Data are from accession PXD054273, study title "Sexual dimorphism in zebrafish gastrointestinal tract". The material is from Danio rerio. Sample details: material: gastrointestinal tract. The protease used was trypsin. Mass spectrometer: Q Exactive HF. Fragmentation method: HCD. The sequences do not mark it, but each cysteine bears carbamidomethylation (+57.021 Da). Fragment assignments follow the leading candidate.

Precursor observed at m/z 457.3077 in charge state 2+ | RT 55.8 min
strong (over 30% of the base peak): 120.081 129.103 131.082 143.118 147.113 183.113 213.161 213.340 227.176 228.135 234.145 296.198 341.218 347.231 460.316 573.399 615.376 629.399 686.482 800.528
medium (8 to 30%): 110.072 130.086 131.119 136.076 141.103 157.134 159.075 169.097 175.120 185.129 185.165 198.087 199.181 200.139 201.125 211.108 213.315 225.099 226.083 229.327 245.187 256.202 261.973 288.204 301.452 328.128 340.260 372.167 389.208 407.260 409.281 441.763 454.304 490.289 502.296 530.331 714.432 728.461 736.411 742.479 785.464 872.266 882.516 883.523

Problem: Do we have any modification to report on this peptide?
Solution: No modification to report.

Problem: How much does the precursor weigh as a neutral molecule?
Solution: 912.601 Da, i.e. (m/z − 1.00728) × 2.

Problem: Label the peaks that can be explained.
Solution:
  129.10 y(1)-H2O
  130.09 y(1)-NH3
  147.11 y(1)
  200.14 a(2)
  211.11 b(2)-NH3
  228.14 b(2)
  234.15 y(2)
  340.26 IIL internal
  341.22 b(3)
  347.23 y(3)
  454.30 b(4)
  460.32 y(4)
  573.40 y(5)
  686.48 y(6)
  800.53 y(7)

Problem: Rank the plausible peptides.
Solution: LNIILISK (confidence 99%)

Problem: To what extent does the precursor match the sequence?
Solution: With a calculated m/z of 457.3077, the error comes to 0.0 ppm.

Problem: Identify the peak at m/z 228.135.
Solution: The signal at m/z 228.135 corresponds to b(2), namely the first 2 residues (LN), charge 1+.